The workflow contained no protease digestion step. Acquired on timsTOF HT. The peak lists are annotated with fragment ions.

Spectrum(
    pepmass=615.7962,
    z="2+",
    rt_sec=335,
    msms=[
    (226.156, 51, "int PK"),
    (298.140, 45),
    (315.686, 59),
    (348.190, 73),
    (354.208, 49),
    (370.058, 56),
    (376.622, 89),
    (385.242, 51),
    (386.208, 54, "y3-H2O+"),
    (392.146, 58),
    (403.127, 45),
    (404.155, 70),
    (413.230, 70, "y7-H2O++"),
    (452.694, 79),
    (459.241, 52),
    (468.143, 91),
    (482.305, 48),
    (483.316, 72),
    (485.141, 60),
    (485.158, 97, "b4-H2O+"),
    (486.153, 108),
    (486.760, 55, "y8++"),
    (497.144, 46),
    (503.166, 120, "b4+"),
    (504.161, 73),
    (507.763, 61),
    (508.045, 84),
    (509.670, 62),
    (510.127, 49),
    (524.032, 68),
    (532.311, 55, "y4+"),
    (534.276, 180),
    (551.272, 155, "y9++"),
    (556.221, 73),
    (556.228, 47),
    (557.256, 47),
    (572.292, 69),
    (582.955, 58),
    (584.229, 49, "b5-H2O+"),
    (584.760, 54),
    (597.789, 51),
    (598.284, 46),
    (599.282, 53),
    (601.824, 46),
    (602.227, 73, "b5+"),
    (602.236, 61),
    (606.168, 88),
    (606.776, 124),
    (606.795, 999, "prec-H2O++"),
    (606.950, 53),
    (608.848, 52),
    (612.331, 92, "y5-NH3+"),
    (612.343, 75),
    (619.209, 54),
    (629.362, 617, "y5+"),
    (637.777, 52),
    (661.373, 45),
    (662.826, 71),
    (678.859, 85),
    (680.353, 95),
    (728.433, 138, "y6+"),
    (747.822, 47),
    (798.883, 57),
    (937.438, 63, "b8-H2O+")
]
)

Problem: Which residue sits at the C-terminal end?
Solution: That is glutamate (E).

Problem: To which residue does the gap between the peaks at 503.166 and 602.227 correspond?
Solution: The difference is 99.061, which corresponds to valine (V), residue mass 99.068.

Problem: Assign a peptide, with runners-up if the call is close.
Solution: EEEDVPKQKE
How sure: 0.99

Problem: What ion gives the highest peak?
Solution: The peak at m/z 606.795 is the ion prec-H2O++, which here means the whole peptide after loss of water.

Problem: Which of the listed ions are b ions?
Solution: b4 and b5.

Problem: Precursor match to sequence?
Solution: The computed m/z is 615.7961; the error is therefore +0.2 ppm.